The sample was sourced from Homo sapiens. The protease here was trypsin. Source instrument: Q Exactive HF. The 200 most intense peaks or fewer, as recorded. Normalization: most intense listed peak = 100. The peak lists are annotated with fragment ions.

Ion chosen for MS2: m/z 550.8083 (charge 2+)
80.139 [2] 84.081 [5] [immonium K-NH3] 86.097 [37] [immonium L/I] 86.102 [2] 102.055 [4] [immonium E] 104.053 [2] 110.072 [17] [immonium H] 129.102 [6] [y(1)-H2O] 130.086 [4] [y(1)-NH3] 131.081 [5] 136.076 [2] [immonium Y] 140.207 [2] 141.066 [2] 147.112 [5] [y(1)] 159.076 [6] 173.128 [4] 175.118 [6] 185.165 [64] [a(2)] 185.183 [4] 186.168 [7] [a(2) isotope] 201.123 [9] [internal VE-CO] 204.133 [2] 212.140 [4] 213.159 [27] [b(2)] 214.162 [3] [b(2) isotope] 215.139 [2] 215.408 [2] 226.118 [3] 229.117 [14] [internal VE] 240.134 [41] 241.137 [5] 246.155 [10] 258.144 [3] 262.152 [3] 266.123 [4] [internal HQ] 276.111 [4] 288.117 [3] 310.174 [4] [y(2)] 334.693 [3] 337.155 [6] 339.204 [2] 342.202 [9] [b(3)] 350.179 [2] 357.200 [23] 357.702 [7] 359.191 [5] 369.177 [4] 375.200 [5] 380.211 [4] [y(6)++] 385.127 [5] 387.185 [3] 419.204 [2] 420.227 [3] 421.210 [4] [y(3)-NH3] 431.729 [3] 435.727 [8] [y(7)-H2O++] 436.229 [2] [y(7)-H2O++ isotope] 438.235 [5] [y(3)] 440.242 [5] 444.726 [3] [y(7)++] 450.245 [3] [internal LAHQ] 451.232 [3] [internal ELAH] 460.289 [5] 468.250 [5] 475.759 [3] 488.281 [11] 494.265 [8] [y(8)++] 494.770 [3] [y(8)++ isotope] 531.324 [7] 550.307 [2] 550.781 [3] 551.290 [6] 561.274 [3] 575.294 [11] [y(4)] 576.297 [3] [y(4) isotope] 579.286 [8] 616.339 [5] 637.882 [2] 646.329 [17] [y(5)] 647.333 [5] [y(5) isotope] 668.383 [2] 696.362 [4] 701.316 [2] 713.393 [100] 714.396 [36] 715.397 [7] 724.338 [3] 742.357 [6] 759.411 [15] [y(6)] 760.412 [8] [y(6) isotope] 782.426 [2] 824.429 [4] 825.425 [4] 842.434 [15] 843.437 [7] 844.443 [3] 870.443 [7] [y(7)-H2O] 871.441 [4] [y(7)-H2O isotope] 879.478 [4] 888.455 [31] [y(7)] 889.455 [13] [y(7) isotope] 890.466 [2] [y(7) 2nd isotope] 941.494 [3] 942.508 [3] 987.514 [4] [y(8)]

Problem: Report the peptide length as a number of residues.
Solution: Number of residues: 9.

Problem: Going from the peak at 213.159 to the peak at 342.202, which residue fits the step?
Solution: Spacing 129.043 -> glutamate (E), residue mass 129.043.

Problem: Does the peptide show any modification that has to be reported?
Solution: No, none.

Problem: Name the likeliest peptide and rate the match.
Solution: {"LVELAHQYK": "99%"}
Likely co-fragmented peptide: SC[Carbamidomethyl]HLAMAPNHAVVSR, 3+, precursor 550.61. Ions: y(1) 175.12, y(2) 262.15, b(3) 385.13, y(4) 460.29, y(5) 531.32, y(6) 668.38, y(7) 782.43, y(8) 879.48